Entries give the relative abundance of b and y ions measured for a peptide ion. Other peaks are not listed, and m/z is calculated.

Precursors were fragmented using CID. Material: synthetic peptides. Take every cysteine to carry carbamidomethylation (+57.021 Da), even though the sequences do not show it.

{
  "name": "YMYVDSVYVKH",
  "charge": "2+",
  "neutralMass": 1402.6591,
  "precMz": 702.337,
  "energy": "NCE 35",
  "peak_mz": [284.17, 295.11, 366.71, 383.24, 424.22, 458.17, 473.75, 546.30, 555.28, 557.24, 620.81, 624.80, 645.37, 672.27, 732.40, 759.30, 847.43, 858.37, 946.50, 1021.43, 1109.56, 1120.50, 1248.60],
  "y": [9, 19, 1, 5, 3, 26, 2, 21, 100, 10, 21, 9, 10, 16, 25, 4, 60, 6, 39, 5, 54, 11, 11],
  "annotation": ["y2", "b2", "y6++", "y3", "y7++", "b3", "y8++", "y4", "y9++", "b4", "y10++", "b10++", "y5", "b5", "y6", "b6", "y7", "b7", "y8", "b8", "y9", "b9", "b10"]
}

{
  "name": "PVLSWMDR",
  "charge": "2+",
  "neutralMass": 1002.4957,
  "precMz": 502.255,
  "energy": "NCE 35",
  "peak_mz": [175.12, 197.13, 290.15, 304.14, 310.21, 397.24, 404.19, 421.19, 453.73, 583.32, 607.27, 694.30, 714.36, 807.38, 829.39, 906.45],
  "y": [4, 35, 3, 2, 11, 6, 3, 7, 2, 3, 16, 41, 1, 100, 5, 7],
  "annotation": ["y1", "b2", "y2", "y4++", "b3", "b4", "y6++", "y3", "y7++", "b5", "y4", "y5", "b6", "y6", "b7", "y7"]
}

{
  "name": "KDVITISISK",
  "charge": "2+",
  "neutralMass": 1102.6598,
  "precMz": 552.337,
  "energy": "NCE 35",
  "peak_mz": [234.14, 244.13, 343.20, 347.23, 434.26, 435.77, 456.28, 479.28, 547.34, 557.33, 648.39, 670.41, 757.45, 761.48, 860.55, 870.53, 957.56, 975.57],
  "y": [8, 10, 9, 3, 14, 3, 11, 2, 7, 1, 38, 10, 3, 40, 42, 10, 11, 100],
  "annotation": ["y2", "b2", "b3", "y3", "y4", "b8++", "b4", "b9++", "y5", "b5", "y6", "b6", "b7", "y7", "y8", "b8", "b9", "y9"]
}

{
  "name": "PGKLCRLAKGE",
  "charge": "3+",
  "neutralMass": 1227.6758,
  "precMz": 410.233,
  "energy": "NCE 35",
  "peak_mz": [148.06, 155.08, 205.08, 283.18, 333.18, 337.20, 356.70, 396.26, 404.21, 417.22, 448.76, 473.76, 512.81, 517.30, 537.81, 541.32, 556.29, 566.32, 673.40, 833.43, 896.51, 946.51],
  "y": [10, 4, 7, 4, 4, 3, 6, 11, 39, 4, 8, 34, 22, 4, 36, 31, 3, 100, 2, 2, 2, 2],
  "annotation": ["y1", "b2", "y2", "b3", "y3", "y6++", "b6++", "b4", "y4", "y7++", "b8++", "y8++", "b9++", "y5", "y9++", "b10++", "b5", "y10++", "y6", "y7", "b8", "y8"]
}

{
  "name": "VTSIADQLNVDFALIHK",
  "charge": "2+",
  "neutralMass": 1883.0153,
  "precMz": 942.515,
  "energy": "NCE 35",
  "peak_mz": [284.17, 397.26, 401.24, 472.28, 510.34, 581.38, 587.30, 649.37, 706.88, 715.36, 728.45, 742.40, 798.94, 828.45, 842.46, 843.47, 869.46, 892.98, 1041.56, 1056.58, 1156.58, 1169.67, 1297.73, 1303.65, 1374.69, 1412.75, 1483.79, 1487.77, 1596.87, 1600.86, 1683.91, 1737.92],
  "y": [8, 11, 2, 5, 17, 14, 6, 3, 6, 10, 62, 17, 15, 16, 36, 66, 9, 10, 21, 100, 25, 70, 45, 6, 9, 60, 46, 11, 3, 12, 3, 6],
  "annotation": ["y2", "y3", "b4", "b5", "y4", "y5", "b6", "y11++", "y12++", "b7", "y6", "y13++", "y14++", "b8", "y15++", "y7", "b16++", "y16++", "b10", "y9", "b11", "y10", "y11", "b12", "b13", "y12", "y13", "b14", "y14", "b15", "y15", "b16"]
}

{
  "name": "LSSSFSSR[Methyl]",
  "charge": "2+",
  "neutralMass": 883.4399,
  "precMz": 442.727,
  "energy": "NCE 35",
  "peak_mz": [189.13, 201.12, 276.17, 288.16, 342.67, 363.20, 375.19, 386.19, 510.27, 522.26, 597.30, 684.33, 771.36],
  "y": [1, 32, 5, 2, 10, 26, 6, 2, 24, 8, 18, 100, 17],
  "annotation": ["y1", "b2", "y2", "b3", "y6++", "y3", "b4", "y7++", "y4", "b5", "y5", "y6", "y7"]
}

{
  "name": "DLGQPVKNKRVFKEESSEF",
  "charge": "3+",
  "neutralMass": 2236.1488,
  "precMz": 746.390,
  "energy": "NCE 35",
  "peak_mz": [229.12, 286.14, 414.20, 568.83, 598.24, 610.32, 629.31, 691.90, 693.36, 727.28, 755.95, 814.43, 820.47, 855.37, 884.99, 912.49, 928.50, 972.02, 1002.44, 1005.03, 1036.54],
  "y": [3, 2, 3, 2, 1, 1, 1, 30, 3, 1, 4, 4, 7, 1, 10, 100, 3, 8, 1, 22, 12],
  "annotation": ["b2", "b3", "b4", "b10++", "y5", "b6", "y10++", "b12++", "y11++", "y6", "b13++", "y13++", "b14++", "y7", "b15++", "y15++", "b16++", "b17++", "y8", "y17++", "b18++"]
}

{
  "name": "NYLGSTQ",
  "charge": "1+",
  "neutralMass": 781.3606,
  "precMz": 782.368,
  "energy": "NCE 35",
  "peak_mz": [248.12, 278.11, 335.16, 391.20, 392.18, 448.22, 505.26, 535.25, 636.30, 668.33],
  "y": [5, 6, 4, 24, 20, 24, 100, 31, 36, 10],
  "annotation": ["y2", "b2", "y3", "b3", "y4", "b4", "y5", "b5", "b6", "y6"]
}

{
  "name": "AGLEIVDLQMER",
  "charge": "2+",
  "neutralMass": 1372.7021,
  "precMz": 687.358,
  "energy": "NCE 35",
  "peak_mz": [242.15, 304.16, 371.19, 435.20, 484.28, 563.26, 566.79, 583.34, 623.33, 651.84, 676.34, 698.37, 791.37, 811.46, 890.44, 939.51, 1003.52, 1070.56, 1132.57, 1199.60],
  "y": [3, 7, 14, 25, 27, 31, 3, 31, 4, 2, 9, 9, 81, 18, 100, 15, 36, 8, 9, 7],
  "annotation": ["b3", "y2", "b4", "y3", "b5", "y4", "y9++", "b6", "y10++", "y11++", "y5", "b7", "y6", "b8", "y7", "b9", "y8", "b10", "y9", "b11"]
}